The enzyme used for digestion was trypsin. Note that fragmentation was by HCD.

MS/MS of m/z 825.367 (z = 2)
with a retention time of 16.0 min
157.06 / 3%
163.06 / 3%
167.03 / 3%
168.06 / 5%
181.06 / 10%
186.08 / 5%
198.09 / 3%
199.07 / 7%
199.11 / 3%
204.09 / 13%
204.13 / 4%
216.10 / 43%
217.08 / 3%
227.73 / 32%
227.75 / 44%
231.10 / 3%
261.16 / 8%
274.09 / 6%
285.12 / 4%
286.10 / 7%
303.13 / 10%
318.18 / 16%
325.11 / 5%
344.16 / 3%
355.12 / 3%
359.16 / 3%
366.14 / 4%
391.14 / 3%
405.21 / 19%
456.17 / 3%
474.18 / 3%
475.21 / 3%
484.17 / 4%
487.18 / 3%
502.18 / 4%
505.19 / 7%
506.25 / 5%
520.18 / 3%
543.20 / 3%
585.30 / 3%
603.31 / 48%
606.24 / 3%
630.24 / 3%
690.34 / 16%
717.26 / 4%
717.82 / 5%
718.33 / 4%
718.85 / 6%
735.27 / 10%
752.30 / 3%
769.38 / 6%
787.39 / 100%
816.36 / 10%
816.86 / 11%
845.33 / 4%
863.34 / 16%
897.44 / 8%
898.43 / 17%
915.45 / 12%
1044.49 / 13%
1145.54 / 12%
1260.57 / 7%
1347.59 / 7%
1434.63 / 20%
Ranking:
1. SQSSDTEQPSPTSGGGK (confidence 0.99)
Modifications: none
Molecular formula: C64H104N20O31
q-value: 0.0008
Interpreted peaks: 198.09 = b2-18; 199.07 = b2-17; 199.11 = PT internal; 204.13 = y2; 216.10 = b2; 217.08 = DT internal; 231.10 = TE internal; 261.16 = y3; 285.12 = b3-18; 286.10 = b3-17; 303.13 = b3; 318.18 = y4; 359.16 = TEQ internal; 391.14 = SSDT internal; 405.21 = y5; 474.18 = DTEQ internal; 487.18 = b5-18; 505.19 = b5; 506.25 = y6; 585.30 = y7-18; 603.31 = y7; 606.24 = b6; 690.34 = y8; 717.26 = b7-18; 717.82 = y15^2+; 735.27 = b7; 769.38 = y9-18; 787.39 = y9; 816.36 = precursor-18^2+; 816.86 = precursor-17^2+; 845.33 = b8-18; 863.34 = b8; 897.44 = y10-18; 898.43 = y10-17; 915.45 = y10; 1044.49 = y11; 1145.54 = y12; 1260.57 = y13; 1347.59 = y14; 1434.63 = y15